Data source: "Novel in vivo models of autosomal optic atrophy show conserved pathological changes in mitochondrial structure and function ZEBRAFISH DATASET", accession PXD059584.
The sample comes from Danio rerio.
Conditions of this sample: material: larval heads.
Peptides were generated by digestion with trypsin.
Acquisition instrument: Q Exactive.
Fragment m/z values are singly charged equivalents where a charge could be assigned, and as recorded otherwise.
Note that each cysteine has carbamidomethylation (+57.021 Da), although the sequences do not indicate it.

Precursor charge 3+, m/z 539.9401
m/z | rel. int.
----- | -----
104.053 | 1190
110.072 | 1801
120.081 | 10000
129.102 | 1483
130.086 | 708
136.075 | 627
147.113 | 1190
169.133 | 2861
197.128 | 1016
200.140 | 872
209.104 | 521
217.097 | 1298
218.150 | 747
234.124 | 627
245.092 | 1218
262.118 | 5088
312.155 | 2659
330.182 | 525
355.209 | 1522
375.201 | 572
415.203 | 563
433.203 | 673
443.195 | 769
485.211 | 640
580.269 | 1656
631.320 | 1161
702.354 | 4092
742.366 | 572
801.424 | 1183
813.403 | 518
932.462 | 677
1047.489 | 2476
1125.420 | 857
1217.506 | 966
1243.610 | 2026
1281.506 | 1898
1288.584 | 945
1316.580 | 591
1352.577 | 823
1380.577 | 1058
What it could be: {"FNLPVDMVAFEHAK": "99%"}
PTMs: none
Chemical formula: C75H112N18O20S
Theoretical neutral mass: 1616.8021 Da
Precursor mass error: -2.2 ppm
Explained intensity: 78%
Backbone bonds with an ion: 10 of 13
Protein match: Nebulin isoform X1 (neb, A0AC58GGB3)
Species: Danio rerio
Stretches of unproven order: F1-N2, P4-V5, F10-E11
Fragment ions: imm F = 120.081; b2 = 262.118; y6 = 702.354; int PV-CO = 169.133; int PVD = 312.155; y9 = 1047.489; y11 = 1243.610; imm H = 110.072; y3 = 355.209; y1-H2O = 129.102; b2-NH3 = 245.092; imm M = 104.053; y1 = 147.113; y7 = 801.424; y5 = 631.320; int PV = 197.128; y2-H2O = 200.140; int PVDM = 443.195; y2 = 218.150; y1-NH3 = 130.086; y8 = 932.462; int AFEH = 485.211; a2 = 234.124; b3 = 375.201; int HA = 209.104